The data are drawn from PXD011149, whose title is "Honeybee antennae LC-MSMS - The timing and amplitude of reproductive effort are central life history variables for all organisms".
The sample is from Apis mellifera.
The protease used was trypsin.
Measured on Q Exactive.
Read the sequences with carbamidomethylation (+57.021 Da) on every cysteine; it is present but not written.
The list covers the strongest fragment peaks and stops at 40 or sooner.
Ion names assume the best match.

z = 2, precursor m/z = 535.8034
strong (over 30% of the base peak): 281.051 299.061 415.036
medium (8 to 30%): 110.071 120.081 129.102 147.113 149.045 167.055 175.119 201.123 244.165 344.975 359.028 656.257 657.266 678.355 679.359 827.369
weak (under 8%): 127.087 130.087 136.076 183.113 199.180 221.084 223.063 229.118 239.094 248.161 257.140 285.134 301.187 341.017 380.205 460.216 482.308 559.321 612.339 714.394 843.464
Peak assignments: 147.113 [y1]; 244.165 [y2]; 285.134 [b2]; 612.339 [b5]; 129.102 [y1-H2O]; 130.087 [y1-NH3]; 380.205 [b3-H2O]; 257.140 [a2]; 110.071 [imm H]; 120.081 [imm F]
Peptide: HFITLSQPK
Estimated confidence: 90%
Elemental formula: C50H79N13O13; Error: +0.2 ppm; Bond coverage: 4 of 8